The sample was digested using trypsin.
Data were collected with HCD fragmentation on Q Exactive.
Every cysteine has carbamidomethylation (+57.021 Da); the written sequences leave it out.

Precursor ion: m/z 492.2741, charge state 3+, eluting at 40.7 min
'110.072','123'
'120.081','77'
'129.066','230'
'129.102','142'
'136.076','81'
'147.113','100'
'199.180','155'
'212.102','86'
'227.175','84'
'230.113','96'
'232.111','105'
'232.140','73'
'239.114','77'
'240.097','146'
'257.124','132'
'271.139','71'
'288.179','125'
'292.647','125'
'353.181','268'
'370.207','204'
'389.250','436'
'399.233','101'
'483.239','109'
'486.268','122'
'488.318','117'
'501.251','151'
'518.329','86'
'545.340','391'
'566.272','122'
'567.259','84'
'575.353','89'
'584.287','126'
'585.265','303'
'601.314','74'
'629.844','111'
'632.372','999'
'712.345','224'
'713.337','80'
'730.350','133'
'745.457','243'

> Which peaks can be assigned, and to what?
{"y1 +K": 147.11, "y2 +K(gg)": 389.25, "y3 +V": 488.32, "y4 +G": 545.34, "y5 +S": 632.37, "y6 +I": 745.46, "b2 +QQ": 257.12, "b3 +L": 370.21, "b4 +M": 501.25, "b6 +TQ": 730.35, "y1-18": 129.10, "b2-18": 239.11, "b2-17": 240.10, "b3-17": 353.18, "b4-18": 483.24, "b5-18": 584.29, "b5-17": 585.27, "b6-18": 712.35, "prec-18^3": 486.27, "int. TQ-18": 212.10, "int. TQ": 230.11, "int. GVK(gg)": 399.23}

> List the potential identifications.
QQLMTQISGVK(gg)K
Certainty: 99%

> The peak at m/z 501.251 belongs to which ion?
At m/z 501.251: b4, corresponding to the first 4 residues (QQLM), charge 1+.

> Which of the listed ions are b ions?
b2, b3, b4 and b6.

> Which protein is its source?
Phosphodiesterase (Pde4b, B1AWC9), residues 302 to 313.

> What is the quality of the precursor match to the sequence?
Theoretical m/z 492.2731; mass error +2.1 ppm.